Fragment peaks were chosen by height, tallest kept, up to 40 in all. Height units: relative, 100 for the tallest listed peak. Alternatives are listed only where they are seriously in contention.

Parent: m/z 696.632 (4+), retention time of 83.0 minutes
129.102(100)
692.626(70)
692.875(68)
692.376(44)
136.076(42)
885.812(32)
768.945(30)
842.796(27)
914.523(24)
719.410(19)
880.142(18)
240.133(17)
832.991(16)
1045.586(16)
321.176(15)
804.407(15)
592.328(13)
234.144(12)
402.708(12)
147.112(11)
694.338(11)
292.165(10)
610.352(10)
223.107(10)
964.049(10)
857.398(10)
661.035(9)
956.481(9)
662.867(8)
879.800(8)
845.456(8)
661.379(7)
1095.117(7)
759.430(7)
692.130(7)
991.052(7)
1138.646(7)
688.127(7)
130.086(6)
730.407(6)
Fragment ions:
147.112 → y_1 +K
234.144 → y_2 +S
321.176 → y_3 +S
592.328 → y_6 +TGI
804.407 → y_8 +PD
402.708 → y_8^2
1095.117 → y_19^2
730.407 → y_19^3
759.430 → y_20^3 +S
842.796 → y_22^3 +SY
885.812 → y_23^3 +E
879.800 → b_23^3
129.102 → y_1-H2O
130.086 → y_1-NH3
240.133 → b_2-H2O
692.130 → precursor-H2O^4
692.376 → precursor-NH3^4
136.076 → imm Y
692.626 → precursor-NH3^4 iso1
692.875 → precursor-NH3^4 iso2
880.142 → b_23^3 iso1
What it could be: {"KESYSIYIYKVLKQVHPDTGISSK": 0.90}
Modified residues: none
Formula: C128H203N31O38
Calculated mass: 2782.4905 Da
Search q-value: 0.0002
Protein match: Histone H2B type 1-A (H2BC1, Q96A08)
Location: 36-59
Taxon: Homo sapiens
Neutral mass: 2782.499 Da
Order not shown by the fragments: S3-Y4, I6-H16, P17-D18, T19-I21

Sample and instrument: The origin of the sample is Homo sapiens. Recorded for this sample: strain: HCT116; material: cells; health: colon carcinoma; treatment: untreated; dose: 0 M; time: 0 min; extract: di-Gly peptide enrichment of TUBE-captured ubiquitylated proteins. Digestion protease: trypsin. Note that the instrument was Q Exactive.